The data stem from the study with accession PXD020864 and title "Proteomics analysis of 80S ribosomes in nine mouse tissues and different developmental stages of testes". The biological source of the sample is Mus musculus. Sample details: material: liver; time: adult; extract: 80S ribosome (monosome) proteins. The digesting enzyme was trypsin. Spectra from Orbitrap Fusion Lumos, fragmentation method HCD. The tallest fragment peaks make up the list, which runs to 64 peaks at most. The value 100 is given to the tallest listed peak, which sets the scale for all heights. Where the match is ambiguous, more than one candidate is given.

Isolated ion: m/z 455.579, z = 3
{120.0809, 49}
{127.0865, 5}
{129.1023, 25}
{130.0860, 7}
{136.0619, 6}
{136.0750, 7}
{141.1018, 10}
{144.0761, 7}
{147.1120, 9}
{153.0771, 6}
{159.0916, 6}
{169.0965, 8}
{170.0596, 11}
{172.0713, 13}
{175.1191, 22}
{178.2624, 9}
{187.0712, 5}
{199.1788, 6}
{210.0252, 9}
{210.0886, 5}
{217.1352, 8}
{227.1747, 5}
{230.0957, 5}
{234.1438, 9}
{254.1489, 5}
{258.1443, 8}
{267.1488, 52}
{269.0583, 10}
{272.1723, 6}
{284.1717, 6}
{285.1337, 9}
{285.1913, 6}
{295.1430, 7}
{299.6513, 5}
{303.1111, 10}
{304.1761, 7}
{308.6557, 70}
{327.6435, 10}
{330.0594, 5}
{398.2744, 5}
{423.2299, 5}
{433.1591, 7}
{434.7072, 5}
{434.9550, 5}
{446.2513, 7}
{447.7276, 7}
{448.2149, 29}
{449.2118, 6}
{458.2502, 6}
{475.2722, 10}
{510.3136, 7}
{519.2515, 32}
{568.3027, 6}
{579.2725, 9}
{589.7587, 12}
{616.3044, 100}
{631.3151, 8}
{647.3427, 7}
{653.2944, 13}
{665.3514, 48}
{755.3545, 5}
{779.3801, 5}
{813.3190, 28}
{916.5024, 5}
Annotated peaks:
* 120.0809 = immonium F
* 129.1023 = y(1)-H2O
* 130.0860 = y(1)-NH3
* 144.0761 = a(2)
* 147.1120 = y(1)
* 172.0713 = b(2)
* 267.1488 = y(2)-NH3
* 284.1717 = y(2)
* 303.1111 = b(3)
* 398.2744 = int ILK[Carbamyl]
* 475.2722 = y(7)^2
* 568.3027 = y(4)
* 665.3514 = y(5)
ID: NGMILK[Carbamyl]PHFHK - highly likely
Formula: C62H97N19O14S
Calculated mass: 1363.7183 Da
Intensity explained: 29%
Backbone bonds with an ion: 7 of 10
Organism: Mus musculus
Neutral mass: 1363.715 Da
Residues the ladder does not order: N1-G2, L5-K6, H8-F9